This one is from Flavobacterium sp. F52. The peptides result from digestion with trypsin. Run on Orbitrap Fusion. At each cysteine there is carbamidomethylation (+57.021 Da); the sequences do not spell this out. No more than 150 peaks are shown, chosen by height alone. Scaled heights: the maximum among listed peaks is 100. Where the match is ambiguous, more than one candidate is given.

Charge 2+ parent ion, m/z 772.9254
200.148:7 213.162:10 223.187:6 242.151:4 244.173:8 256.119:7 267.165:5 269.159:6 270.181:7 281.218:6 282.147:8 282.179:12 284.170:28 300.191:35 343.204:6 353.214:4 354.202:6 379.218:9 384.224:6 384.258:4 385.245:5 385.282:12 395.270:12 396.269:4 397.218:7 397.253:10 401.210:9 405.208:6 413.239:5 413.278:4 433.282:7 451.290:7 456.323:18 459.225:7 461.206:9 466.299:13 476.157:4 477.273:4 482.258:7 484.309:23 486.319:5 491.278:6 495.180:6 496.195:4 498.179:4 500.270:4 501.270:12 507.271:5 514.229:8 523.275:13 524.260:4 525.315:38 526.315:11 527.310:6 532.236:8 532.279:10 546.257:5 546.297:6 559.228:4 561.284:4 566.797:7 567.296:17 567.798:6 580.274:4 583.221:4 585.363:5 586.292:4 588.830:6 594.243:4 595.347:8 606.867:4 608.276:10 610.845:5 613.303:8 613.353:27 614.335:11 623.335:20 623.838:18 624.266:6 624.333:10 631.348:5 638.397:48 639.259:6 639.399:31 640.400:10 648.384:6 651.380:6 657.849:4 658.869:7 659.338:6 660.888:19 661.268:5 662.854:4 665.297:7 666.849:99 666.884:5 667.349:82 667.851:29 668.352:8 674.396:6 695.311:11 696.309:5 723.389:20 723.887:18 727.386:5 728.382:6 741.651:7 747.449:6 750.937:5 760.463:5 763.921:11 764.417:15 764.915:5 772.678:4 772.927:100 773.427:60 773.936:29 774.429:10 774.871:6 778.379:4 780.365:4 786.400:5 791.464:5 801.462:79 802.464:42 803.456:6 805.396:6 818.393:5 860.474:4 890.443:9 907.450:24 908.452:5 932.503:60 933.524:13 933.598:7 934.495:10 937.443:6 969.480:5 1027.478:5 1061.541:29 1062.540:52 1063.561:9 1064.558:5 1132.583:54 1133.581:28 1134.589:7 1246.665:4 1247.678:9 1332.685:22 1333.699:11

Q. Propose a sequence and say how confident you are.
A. VISLAEMYIQIHK
Assignment confidence: firm

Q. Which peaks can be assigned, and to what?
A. 772.93 prec++, 666.85 y11++, 667.35 y11++ isotope, 801.46 y6, 773.43 prec++ isotope, 932.50 y7, 1132.58 y9, 638.40 y5, 802.46 y6 isotope, 525.32 y4, 300.19 b3, 639.40 y5 isotope, 667.85 y11++ 2nd isotope, 1061.54 y8, 773.94 prec++ 2nd isotope, 284.17 y2, 1133.58 y9 isotope, 613.35 b6, 907.45 b8, 484.31 b5, 1332.69 y11, 623.34 y10++, 723.39 y12++, 723.89 y12++ isotope, 623.84 y10++ isotope, 764.42 prec-NH3++, 466.30 b5-H2O, 385.28 a4, 395.27 b4-H2O, 282.18 b3-H2O, 526.32 y4 isotope, 614.34 y10-H2O++, 763.92 prec-H2O++, 1333.70 y11 isotope, 213.16 b2, 397.25 y3, 640.40 y5 2nd isotope, 595.35 b6-H2O, 668.35 y11++ 3rd isotope, 566.80 y9++, 1134.59 y9 2nd isotope, 385.25 internal ISLA, 908.45 b8 isotope, 764.92 prec-NH3++ isotope, 585.36 a6, 242.15 internal IQ, 413.28 b4, 657.85 y11-H2O++